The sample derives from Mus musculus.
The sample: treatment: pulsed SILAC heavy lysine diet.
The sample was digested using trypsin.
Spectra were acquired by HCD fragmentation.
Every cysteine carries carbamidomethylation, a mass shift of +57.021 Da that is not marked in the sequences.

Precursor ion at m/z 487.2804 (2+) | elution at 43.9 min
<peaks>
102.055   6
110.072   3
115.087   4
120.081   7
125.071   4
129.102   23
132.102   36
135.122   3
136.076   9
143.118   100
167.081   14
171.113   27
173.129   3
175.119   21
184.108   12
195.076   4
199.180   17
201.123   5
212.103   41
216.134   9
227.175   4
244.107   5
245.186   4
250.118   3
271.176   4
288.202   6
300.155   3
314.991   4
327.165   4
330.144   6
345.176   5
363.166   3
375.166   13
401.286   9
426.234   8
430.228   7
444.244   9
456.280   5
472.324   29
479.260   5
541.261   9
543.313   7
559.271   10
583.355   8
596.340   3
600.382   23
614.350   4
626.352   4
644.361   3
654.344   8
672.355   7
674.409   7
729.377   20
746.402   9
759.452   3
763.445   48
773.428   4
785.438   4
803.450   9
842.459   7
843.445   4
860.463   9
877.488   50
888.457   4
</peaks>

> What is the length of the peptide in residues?
Peptide length = 9 residues.

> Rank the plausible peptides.
GLESKVDII (confidence 0.98)

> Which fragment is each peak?
132.102 -> y1, 245.186 -> y2, 674.409 -> y6, 803.450 -> y7, 171.113 -> b2, 300.155 -> b3, 614.350 -> b6, 729.377 -> b7, 842.459 -> b8, 227.175 -> y2-18, 785.438 -> y7-18, 596.340 -> b6-18, 143.118 -> a2, 327.165 -> int ESK-18, 345.176 -> int ESK, 430.228 -> int SKVD, 444.244 -> int ESKV, 456.280 -> int KVDI, 102.055 -> imm E

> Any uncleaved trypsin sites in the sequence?
Yes; the enzyme missed 1, after K5.

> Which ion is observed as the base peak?
What appears at m/z 143.118 is a2, namely the first 2 residues (GL), charge 1+, minus CO.

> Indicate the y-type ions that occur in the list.
y1, y2, y6 and y7.